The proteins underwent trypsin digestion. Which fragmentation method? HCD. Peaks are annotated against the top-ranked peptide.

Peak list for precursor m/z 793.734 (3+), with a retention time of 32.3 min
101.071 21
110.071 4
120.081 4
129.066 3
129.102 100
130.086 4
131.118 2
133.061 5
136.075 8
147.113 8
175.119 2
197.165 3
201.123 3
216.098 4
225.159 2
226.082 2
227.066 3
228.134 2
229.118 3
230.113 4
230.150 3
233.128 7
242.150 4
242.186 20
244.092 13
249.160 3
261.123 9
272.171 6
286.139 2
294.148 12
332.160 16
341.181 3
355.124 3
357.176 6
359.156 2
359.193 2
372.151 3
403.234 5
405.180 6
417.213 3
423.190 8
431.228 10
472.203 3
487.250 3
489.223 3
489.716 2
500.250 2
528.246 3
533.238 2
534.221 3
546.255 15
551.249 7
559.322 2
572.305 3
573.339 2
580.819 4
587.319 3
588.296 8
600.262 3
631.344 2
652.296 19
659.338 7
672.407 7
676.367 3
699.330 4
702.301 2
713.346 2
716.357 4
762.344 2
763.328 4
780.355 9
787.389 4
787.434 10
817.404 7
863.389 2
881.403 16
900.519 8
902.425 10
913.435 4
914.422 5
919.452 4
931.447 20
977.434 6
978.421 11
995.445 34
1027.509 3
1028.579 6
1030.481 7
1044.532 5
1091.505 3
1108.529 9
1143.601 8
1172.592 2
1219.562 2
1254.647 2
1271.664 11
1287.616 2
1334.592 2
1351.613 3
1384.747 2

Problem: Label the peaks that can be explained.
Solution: y1 +K at 147.113, y2 +M[Oxidation] at 294.148, y3 +E at 423.190, y4 +Q at 551.249, y5 +T at 652.296, y6 +Q at 780.355, y7 +T at 881.403, y8 +N at 995.445, y9 +I at 1108.529, y11 +DQ at 1351.613, b2 +LK at 242.186, b5 +PYA at 573.339, b6 +V at 672.407, b7 +D at 787.434, b8 +L at 900.519, b9 +Q at 1028.579, b10 +D at 1143.601, b10++ at 572.305, b11 +Q at 1271.664, b12 +I at 1384.747, y1-H2O at 129.102, y1-NH3 at 130.086, y2-CH4SO at 230.150, y3-CH4SO at 359.193, y3-H2O at 405.180, y4-CH4SO at 487.250, y4-H2O at 533.238, y4-NH3 at 534.221, y5-CH4SO at 588.296, y6-CH4SO at 716.357, y6-H2O at 762.344, y6-NH3 at 763.328, y7-CH4SO at 817.404, y7-H2O at 863.389, y8-CH4SO at 931.447, y8-H2O at 977.434, y8-NH3 at 978.421, y8-H2O++ at 489.223, y8-NH3++ at 489.716, y9-CH4SO at 1044.532, y9-NH3 at 1091.505, y9-NH3++ at 546.255, y10-CH4SO at 1172.592, y10-NH3 at 1219.562, y11-CH4SO at 1287.616, y11-NH3 at 1334.592, b2-NH3 at 225.159, int(DL-CO) at 201.123, int(NT) at 216.098, int(IN) at 228.134, int(DL) at 229.118, int(TQ) at 230.113, int(PY-CO) at 233.128, int(LQ) at 242.150, int(QD) at 244.092, int(PY) at 261.123, int(AVD) at 286.139, int(PYA) at 332.160, int(DLQ) at 357.176, int(TQE) at 359.156, int(QDQ) at 372.151, int(PYAV) at 431.228, int(DLQD) at 472.203, int(PYAVDL) at 659.338, immonium Q at 101.071, immonium Y at 136.075

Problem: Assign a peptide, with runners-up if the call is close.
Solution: LKPYAVDLQDQINTQTQEM[Oxidation]K
Match probability: 0.99
Not ruled out: none

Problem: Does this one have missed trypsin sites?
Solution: No missed cleavages.

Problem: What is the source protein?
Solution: Apolipoprotein A-IV (Apoa4, P06728), residues 135 to 154.

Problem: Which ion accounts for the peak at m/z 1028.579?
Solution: The m/z 1028.579 peak is b9, meaning the first 9 residues (LKPYAVDLQ), charge 1+.

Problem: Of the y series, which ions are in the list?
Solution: y1, y2, y3, y4, y5, y6, y7, y8, y9 and y11.